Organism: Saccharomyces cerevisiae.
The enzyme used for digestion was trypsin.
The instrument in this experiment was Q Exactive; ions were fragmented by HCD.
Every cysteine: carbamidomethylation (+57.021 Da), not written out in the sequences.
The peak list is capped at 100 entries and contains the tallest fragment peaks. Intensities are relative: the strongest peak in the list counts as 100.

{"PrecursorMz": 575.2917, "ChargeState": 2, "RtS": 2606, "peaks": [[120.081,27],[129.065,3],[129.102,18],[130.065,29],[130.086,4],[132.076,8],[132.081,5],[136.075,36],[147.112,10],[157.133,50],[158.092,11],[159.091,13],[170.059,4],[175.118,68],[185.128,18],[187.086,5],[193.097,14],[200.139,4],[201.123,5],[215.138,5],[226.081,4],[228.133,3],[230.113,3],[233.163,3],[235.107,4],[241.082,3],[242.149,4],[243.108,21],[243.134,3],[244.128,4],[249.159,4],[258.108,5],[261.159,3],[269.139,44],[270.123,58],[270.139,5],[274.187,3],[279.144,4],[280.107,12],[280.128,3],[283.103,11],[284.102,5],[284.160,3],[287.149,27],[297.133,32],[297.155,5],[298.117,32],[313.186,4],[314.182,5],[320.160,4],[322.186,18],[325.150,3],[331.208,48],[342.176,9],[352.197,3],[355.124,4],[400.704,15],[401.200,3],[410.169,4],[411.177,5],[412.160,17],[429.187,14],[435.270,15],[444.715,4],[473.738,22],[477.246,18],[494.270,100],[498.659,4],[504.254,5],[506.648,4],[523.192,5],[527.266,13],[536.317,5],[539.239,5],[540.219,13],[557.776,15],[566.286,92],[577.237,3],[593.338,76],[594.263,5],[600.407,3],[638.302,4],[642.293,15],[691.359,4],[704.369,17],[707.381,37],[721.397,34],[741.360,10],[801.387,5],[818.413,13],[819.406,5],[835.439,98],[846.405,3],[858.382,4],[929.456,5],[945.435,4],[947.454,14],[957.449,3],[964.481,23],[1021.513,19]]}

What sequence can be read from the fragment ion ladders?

A neutral mass of 1148.569 Da follows from the precursor at m/z 575.2917 with charge 2+.

y series, C-terminal end first, starting from the mass of water plus a proton (19.018):
y1 175.118: +156.100 = R
y2 274.187: +99.069 = V
y3 331.208: +57.021 = G
y4 494.270: +163.062 = Y
y5 593.338: +99.068 = V
y6 721.397: +128.059 = Q
y7 835.439: +114.042 = N
y8 1021.513: +186.074 = W
End of the y ladder to MH+: 128.06 = Q

The matching sequence is QWNQVYGVR, which has a calculated mass of 1148.573 Da.

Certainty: high, 99%
Peak identities:
- 175.118: y1
- 274.187: y2
- 331.208: y3
- 494.270: y4
- 593.338: y5
- 721.397: y6
- 835.439: y7
- 1021.513: y8
- 429.187: b3
- 158.092: y1-NH3
- 314.182: y3-NH3
- 477.246: y4-NH3
- 704.369: y6-NH3
- 818.413: y7-NH3
- 297.133: b2-H2O
- 298.117: b2-NH3
- 411.177: b3-H2O
- 412.160: b3-NH3
- 539.239: b4-H2O
- 540.219: b4-NH3
- 638.302: b5-H2O
- 858.382: b7-H2O
- 957.449: b8-H2O
- 287.149: a2
- 566.286: precursor-H2O++
- 200.139: internal-QV-CO
- 228.133: internal-QV
- 243.108: internal-NQ
- 320.160: internal-VYG
- 342.176: internal-NQV
- 136.075: imm. Y
- 159.091: imm. W
Likely co-fragmented peptide: ALQENGTIFR/2 at m/z 574.81, with b2 185.128, b3 313.186, y2 322.186, y3 435.270, y4 536.317, y6 707.381, y8 964.481